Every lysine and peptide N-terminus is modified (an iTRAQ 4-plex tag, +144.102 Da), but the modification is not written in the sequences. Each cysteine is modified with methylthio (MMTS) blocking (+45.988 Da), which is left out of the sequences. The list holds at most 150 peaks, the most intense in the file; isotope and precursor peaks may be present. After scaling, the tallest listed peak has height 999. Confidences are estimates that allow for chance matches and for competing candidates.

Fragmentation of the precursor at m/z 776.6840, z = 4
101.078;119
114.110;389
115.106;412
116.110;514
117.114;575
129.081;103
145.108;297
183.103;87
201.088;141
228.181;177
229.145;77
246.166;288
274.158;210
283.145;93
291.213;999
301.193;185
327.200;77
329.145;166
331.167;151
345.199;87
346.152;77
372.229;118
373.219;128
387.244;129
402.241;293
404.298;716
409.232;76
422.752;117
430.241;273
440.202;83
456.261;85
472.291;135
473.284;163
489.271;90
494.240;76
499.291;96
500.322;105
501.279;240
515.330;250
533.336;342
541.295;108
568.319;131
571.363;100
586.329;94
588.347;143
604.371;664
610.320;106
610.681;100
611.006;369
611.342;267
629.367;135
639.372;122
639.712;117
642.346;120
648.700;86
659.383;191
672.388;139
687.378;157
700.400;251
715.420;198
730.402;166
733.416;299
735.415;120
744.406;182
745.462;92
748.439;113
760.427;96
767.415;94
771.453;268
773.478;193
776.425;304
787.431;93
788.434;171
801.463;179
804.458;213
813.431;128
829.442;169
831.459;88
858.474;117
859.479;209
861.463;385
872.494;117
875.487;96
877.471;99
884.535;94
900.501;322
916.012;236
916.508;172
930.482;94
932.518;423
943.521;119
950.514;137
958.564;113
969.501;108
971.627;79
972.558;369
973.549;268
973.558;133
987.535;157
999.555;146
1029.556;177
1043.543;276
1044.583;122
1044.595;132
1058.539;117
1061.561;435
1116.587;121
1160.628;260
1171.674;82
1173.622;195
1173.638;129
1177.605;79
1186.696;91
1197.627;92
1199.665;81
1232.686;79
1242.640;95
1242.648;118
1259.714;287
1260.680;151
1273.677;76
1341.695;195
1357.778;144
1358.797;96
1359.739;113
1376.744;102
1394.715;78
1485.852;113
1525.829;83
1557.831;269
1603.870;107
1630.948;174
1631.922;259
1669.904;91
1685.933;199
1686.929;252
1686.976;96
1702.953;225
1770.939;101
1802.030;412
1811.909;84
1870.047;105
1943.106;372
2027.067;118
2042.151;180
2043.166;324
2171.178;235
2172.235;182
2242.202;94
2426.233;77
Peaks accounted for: 291.213 -> y1; 404.298 -> y2; 533.336 -> y3; 604.371 -> y4; 733.416 -> y5; 804.458 -> y6; 861.463 -> y7; 932.518 -> y8; 1061.561 -> y9; 1160.628 -> y10; 687.378 -> y17^3+; 331.167 -> b2; 430.241 -> b3; 501.279 -> b4; 773.478 -> b5; 387.244 -> b5^2+; 422.752 -> b6^2+; 973.549 -> b7; 1044.595 -> b8; 1173.638 -> b9; 1260.680 -> b10; 1359.739 -> b11; 1631.922 -> b12; 1702.953 -> b13; 568.319 -> b13^3+; 916.012 -> b14^2+; 611.006 -> b14^3+; 972.558 -> b15^2+; 648.700 -> b15^3+; 2043.166 -> b16; 2172.235 -> b17; 748.439 -> b18^3+; 767.415 -> b19^3+; 515.330 -> y3-H2O; 715.420 -> y5-H2O; 787.431 -> y6-NH3; 1043.543 -> y9-H2O; 2042.151 -> y17-H2O; 2242.202 -> y19-H2O; 1242.648 -> b10-H2O; 1685.933 -> b13-NH3; 1341.695 -> b23-H2O^2+; 402.241 -> a3; 473.284 -> a4; 201.088 -> internal AE; 329.145 -> internal EAGA; 571.363 -> internal VKAQ; 588.347 -> internal ESVK; 145.108 -> tag ion; 114.110 -> reporter; 115.106 -> reporter; 116.110 -> reporter; 117.114 -> reporter; 611.342 -> b14^3+ isotope; 916.508 -> b14^2+ isotope; 1686.929 -> b13-NH3 isotope
Proposed peptide: EGVAKAEAESVKAQLVEAGAEAEIK [99%]
Formula: C124[13C]12H231N33[15N]4O44
Bonds covered: 23 of 24
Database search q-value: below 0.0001
Protein: Large ribosomal subunit protein bL12 (rplL, B5ELX1)
Stretches of unproven order: E1-G2

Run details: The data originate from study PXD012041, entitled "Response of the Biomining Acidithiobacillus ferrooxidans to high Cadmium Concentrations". Sampled organism(s): Acidithiobacillus ferrooxidans ATCC 53993. The sample: strain: ATCC 53993; material: cells; itraq mix: control (114), adapted to 100 mM CdSO4 (115), 60 min shock in 75 mM CdSO4 (116). Protein digestion was performed with trypsin. Instrument for these spectra: TripleTOF 5600.